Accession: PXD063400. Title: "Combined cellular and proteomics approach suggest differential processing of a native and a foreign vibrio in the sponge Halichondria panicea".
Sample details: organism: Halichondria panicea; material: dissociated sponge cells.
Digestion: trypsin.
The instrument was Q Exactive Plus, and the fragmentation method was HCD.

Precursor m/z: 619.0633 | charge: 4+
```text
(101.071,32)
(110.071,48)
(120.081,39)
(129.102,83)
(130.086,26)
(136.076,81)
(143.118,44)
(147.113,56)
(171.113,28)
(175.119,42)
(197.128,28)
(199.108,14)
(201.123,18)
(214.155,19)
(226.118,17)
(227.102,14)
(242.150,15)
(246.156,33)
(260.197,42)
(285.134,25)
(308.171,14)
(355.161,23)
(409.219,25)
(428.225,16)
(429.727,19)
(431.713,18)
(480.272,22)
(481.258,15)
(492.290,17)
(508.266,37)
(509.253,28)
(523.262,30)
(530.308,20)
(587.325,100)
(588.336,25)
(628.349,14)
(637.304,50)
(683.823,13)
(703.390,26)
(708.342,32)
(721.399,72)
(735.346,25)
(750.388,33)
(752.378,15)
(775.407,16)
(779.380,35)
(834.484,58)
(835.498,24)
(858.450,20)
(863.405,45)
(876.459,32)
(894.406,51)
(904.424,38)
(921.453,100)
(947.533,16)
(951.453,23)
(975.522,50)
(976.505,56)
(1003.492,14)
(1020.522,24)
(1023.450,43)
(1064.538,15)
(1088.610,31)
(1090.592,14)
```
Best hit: QLFHPEQLITNKEDAANNYAR picked at isotope +1
Confidence: confident, 98%
Formula: C108H166N32O35 | Calculated mass: 2471.2193 Da | Bond coverage: 12 of 20 | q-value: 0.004 | Observed mass: 2472.224 Da (M+1 peak) | Order not fixed by the main ion series: Q1-L2, F3-E6, Q7-I9, T10-K12
Assignments:
101.071  a1
110.071  imm. H
120.081  imm. F
136.076  imm. Y
175.119  y1
199.108  internal PE-CO
214.155  a2
227.102  internal PE
242.150  b2
246.156  y2
285.134  internal FH
355.161  internal PEQ
409.219  y3
431.713  b7-H2O^2+
508.266  b4-H2O
509.253  b4-NH3
523.262  y4
637.304  y5
683.823  y12^2+
708.342  y6
735.346  b6-NH3
752.378  b6
779.380  y7
863.405  b7-NH3
894.406  y8
1023.450  y9